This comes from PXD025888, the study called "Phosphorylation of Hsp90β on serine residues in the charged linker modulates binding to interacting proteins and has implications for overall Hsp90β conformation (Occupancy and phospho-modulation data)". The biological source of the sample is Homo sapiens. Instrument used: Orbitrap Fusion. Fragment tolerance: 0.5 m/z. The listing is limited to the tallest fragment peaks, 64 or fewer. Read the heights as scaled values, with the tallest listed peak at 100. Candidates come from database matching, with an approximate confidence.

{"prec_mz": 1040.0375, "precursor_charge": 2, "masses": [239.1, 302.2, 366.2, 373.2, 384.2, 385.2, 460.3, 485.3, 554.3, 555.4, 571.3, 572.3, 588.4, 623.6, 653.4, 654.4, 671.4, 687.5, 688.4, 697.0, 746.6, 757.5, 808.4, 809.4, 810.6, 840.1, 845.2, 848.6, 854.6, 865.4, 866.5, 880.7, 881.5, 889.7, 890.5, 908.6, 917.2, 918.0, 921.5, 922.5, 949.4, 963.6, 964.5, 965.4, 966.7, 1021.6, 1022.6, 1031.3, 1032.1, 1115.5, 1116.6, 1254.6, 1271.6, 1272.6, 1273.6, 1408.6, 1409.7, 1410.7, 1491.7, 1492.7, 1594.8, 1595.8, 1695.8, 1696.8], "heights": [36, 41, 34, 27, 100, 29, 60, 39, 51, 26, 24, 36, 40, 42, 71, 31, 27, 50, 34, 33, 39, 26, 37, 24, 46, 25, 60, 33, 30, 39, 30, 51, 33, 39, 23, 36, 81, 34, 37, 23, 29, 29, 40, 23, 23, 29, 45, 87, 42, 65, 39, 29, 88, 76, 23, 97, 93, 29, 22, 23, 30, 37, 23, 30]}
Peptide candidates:
- FVHTSVHGVGHSFVQSAFK(+8.01)	99%
PTMs: a heavy SILAC label on K19
Molecular formula: C90[13C]6H139N25[15N]2O25
Theoretical neutral mass: 2078.0577 Da
Precursor mass error: +1.3 ppm
Share of listed intensity explained: 71%
Backbone bonds with an ion: 16 of 18
Protein match: Phosphopentomutase (PGM2, Q96G03)
Location: 250-268
Protein's organism: Homo sapiens
Measured neutral mass: 2078.060 Da
Order not shown by the fragments: S12-F13, F18-K19
Explained peaks:
302.2  y2
373.2  y3
460.3  y4
588.4  y5
687.5  y6
921.5  y8
1115.5  y10
1271.6  y12
1408.6  y13
1594.8  y15
1695.8  y16
848.6  y16(2+)
917.2  y17(2+)
966.7  y18(2+)
384.2  b3
485.3  b4
572.3  b5
671.4  b6
808.4  b7
865.4  b8
964.5  b9
1021.6  b10
697.0  b13(2+)
1491.7  b14
746.6  b14(2+)
810.6  b15(2+)
571.3  y5-NH3
1254.6  y12-NH3
366.2  b3-H2O
554.3  b5-H2O
653.4  b6-H2O
1031.3  parent-H2O(2+)
385.2  b3+i
654.4  b6-H2O+i
809.4  b7+i
922.5  y8+i
965.4  b9+i
1116.6  y10+i
1272.6  y12+i
1409.7  y13+i
1492.7  b14+i
1696.8  y16+i